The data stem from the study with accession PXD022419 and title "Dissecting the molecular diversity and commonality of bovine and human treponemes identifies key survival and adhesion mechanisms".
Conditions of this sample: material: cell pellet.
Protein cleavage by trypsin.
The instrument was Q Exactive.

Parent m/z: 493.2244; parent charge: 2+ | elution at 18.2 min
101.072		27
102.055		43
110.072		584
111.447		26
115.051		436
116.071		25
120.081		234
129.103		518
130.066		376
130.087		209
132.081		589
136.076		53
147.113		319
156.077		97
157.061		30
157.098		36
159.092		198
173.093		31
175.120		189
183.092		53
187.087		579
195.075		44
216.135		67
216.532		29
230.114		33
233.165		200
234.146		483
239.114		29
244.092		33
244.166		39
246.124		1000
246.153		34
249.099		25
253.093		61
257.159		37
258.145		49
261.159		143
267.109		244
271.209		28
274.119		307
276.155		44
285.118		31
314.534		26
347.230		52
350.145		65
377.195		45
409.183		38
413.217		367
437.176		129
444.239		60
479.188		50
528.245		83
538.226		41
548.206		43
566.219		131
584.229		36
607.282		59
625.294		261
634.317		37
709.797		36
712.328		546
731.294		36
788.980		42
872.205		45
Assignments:
102.06 imm. E
110.07 imm. H
129.10 y1-H2O
130.09 y1-NH3
147.11 y1
159.09 imm. W
239.11 HE-CO internal
246.12 a2
249.10 HE-H2O internal
253.09 DH internal
258.15 y2-H2O
267.11 HE internal
274.12 b2
276.16 y2
350.15 PDH internal
413.22 y3
437.18 SPDH internal
479.19 PDHE internal
528.25 y4
607.28 y5-H2O
625.29 y5
712.33 y6
Sequences that fit: {"SWSPDHEK": "99%"}
Formula: C43H60N12O15; Calculated mass: 984.4301 Da; Mass error: +4.2 ppm; Intensity explained: 53%; Backbone bonds with an ion: 6 of 7; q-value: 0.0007; Observed mass: 984.434 Da; Stretches of unproven order: S1-W2